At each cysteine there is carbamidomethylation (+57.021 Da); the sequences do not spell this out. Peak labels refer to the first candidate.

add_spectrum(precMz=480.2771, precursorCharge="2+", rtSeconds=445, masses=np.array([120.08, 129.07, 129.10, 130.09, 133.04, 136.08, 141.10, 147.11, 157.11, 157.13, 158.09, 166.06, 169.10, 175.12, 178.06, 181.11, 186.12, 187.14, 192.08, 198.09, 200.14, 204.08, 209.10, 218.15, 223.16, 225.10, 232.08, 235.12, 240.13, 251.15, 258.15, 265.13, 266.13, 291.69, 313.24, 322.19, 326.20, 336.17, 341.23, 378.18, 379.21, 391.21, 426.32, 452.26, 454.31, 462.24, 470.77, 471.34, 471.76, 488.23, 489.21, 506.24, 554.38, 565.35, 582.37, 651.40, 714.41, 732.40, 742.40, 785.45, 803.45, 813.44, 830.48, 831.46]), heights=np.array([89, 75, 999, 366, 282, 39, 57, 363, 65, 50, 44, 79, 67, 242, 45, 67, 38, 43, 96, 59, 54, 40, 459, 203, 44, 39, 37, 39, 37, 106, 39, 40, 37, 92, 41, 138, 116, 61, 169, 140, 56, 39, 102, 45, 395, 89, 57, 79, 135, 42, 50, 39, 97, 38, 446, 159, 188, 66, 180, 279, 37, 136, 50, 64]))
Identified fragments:
129.10	y1-H2O
130.09	y1-NH3
133.04	immonium C(cam)
147.11	y1
200.14	y2-H2O
218.15	y2
291.69	b5^2
313.24	a3
341.23	b3
378.18	y3
426.32	a4
454.31	b4
471.76	p-NH3^2
489.21	y4-NH3
506.24	y4
554.38	a5
565.35	b5-NH3
582.37	b5
714.41	a6
732.40	y6
742.40	b6
785.45	a7
803.45	y7
813.44	b7
First choice: RALIQCAK
Est. probability: 0.99
Modified residues: only the fixed ones; Formula: C40H74N14O11S; Calculated monoisotopic mass: 958.5382 Da; Mass error: +1.5 ppm; Matched intensity: 61%; Bond coverage: 7 of 7; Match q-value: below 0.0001; Observed mass: 958.540 Da; Stretches of unproven order: none

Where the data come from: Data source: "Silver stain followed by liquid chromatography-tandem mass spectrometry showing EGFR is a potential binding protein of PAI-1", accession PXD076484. Sample: Homo sapiens. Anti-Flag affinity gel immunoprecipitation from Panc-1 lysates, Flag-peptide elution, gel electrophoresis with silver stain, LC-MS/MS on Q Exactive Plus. The digest was prepared with trypsin. The measurements used Q Exactive Plus as the mass spectrometer and HCD for fragmentation.